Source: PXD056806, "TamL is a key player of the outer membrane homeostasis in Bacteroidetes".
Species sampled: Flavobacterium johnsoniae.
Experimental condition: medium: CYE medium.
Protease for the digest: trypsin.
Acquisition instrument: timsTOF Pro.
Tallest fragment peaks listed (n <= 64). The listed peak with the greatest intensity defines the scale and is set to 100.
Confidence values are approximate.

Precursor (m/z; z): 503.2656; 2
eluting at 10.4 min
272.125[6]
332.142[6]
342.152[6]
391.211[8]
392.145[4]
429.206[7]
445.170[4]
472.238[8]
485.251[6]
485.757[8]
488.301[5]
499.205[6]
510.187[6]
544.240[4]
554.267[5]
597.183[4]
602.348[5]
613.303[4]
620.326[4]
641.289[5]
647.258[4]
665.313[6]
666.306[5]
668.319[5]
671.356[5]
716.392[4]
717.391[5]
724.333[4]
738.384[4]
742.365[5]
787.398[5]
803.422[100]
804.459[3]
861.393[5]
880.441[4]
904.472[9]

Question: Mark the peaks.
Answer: y4 488.301, y5 602.348, y6 716.392, y7 803.422, y8 904.472, b6 647.258, b3-H2O 272.125

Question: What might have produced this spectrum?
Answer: TTSNNEVLK
Est. probability: 99%